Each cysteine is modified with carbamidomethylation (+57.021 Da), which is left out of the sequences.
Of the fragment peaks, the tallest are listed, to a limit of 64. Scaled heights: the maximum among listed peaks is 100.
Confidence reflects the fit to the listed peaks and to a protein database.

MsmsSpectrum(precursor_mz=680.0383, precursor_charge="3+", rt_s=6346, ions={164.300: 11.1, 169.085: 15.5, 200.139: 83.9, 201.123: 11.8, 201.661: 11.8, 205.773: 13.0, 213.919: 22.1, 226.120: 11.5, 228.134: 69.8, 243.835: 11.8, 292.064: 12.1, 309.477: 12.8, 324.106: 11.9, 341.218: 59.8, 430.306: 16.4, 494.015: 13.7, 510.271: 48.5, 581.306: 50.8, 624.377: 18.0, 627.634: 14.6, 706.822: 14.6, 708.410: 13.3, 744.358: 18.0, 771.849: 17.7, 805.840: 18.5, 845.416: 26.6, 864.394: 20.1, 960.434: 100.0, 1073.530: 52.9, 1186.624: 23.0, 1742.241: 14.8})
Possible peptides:
- NLLPATLQLIDTYASFTR picked at isotope +1: highly likely
Elemental formula: C93H149N23O28; Matched intensity: 63%; Bonds covered: 9 of 17; Neutral mass: 2037.093 Da (M+1 peak); Order not fixed by the main ion series: N1-L2, P4-Q8, S15-R18
Identified fragments:
200.14	a(2)
228.13	b(2)
341.22	b(3)
510.27	y(4)
581.31	y(5)
744.36	y(6)
845.42	y(7)
960.43	y(8)
1073.53	y(9)
1186.62	y(10)

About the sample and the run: Species sampled: Homo sapiens. Recorded for this sample: material: lung tissue; clinical group: adjacent non-malignant lung tissue; method: nanoLC-MS/MS, Q Exactive Plus, data-dependent, label-free. Proteolysis was carried out with trypsin. The spectra were recorded with HCD fragmentation.